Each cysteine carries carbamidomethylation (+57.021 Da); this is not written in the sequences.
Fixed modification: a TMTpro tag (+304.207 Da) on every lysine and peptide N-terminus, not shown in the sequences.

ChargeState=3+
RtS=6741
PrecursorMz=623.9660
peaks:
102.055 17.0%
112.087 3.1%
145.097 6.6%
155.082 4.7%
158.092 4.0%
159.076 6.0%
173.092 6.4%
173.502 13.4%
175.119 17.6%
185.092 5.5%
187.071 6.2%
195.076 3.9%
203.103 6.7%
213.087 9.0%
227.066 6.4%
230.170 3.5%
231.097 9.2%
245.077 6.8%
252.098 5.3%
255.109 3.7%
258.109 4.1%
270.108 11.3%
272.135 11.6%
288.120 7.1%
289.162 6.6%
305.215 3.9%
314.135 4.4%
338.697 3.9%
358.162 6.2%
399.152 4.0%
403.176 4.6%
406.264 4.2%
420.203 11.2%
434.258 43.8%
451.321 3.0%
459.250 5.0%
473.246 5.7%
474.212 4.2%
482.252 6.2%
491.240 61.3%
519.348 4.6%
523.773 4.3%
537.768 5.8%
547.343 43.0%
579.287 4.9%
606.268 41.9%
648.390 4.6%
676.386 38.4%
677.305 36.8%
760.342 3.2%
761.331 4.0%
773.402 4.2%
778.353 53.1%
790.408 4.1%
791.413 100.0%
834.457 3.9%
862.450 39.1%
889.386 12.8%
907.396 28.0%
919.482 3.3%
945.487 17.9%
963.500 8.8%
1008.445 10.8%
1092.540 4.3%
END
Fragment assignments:
175.119 y1
289.162 y2
420.203 y3
491.240 y4
606.268 y5
677.305 y6
778.353 y7
907.396 y8
1008.445 y9
434.258 b1
547.343 b2
676.386 b3
791.413 b4
862.450 b5
963.500 b6
1092.540 b7
158.092 y1-NH3
272.135 y2-NH3
403.176 y3-NH3
474.212 y4-NH3
760.342 y7-H2O
761.331 y7-NH3
889.386 y8-H2O
773.402 b4-H2O
945.487 b6-H2O
406.264 a1
519.348 a2
648.390 a3
834.457 a5
145.097 internal AT-CO
155.082 internal AT-H2O
159.076 internal DA-CO
173.092 internal AT
187.071 internal DA
203.103 internal TE-CO
213.087 internal TE-H2O
227.066 internal ED-H2O
231.097 internal TE
245.077 internal ED
258.109 internal ADA
270.108 internal DAT-H2O
288.120 internal DAT
358.162 internal LED
102.055 imm. E
112.087 imm. R-NH3
305.215 intact tag
Peptide: ELEDATETADAMNR
Confidence in the match: confident
Alternative assignments: -
PTMs: only the fixed ones
Precursor mass error: +0.8 ppm
Explained intensity: 89%
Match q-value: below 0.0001
Protein's organism: Mus musculus
Order not shown by the fragments: none

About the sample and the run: The sample material stems from Mus musculus. The digest was prepared with trypsin. The fragmentation method was HCD, and the measurements were made on Orbitrap Fusion.